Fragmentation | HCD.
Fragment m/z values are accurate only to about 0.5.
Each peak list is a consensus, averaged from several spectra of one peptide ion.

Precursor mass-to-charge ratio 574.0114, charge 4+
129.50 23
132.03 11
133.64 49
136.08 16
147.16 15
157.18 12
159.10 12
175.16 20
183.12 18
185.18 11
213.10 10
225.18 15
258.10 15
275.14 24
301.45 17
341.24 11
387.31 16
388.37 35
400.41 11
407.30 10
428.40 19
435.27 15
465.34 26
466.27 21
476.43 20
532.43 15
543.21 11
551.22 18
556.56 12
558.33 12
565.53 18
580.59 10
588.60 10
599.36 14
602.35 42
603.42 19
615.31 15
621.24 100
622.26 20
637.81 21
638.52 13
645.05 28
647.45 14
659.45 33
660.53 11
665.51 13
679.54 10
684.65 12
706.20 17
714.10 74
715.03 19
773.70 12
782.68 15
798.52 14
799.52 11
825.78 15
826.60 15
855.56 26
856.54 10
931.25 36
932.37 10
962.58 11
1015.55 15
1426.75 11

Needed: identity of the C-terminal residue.
Lysine [K].

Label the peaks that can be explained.
147.16 is y1+ +K, 465.34 is y4+ +GNF, 602.35 is y5+ +H, 798.52 is y7+ +PV, 855.56 is y8+ +G, 428.40 is y8++, 1015.55 is y9+ +C(cam), 665.51 is y12++ +DQA, 1426.75 is y13+ +P, 714.10 is y13++, 476.43 is y13+++, 782.68 is y14++ +H, 551.22 is y15+++ +S, 931.25 is y17++ +PL, 621.24 is y17+++, 645.05 is y18+++ +A, 275.14 is b2+ +NC(cam), 258.10 is b2-NH3+, 603.42 is y5+ 13C, 856.54 is y8+ 13C

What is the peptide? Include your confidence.
* NC(cam)SAPLSHPDQAC(cam)GPVHGNFK | 0.99

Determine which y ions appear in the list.
y1, y4, y5, y7, y8, y9, y12, y13, y14, y15, y17 and y18.

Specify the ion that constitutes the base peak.
At m/z 621.24 the ion is y17+++, which denotes the last 17 residues (PLSHPDQACGPVHGNFK), charge 3+.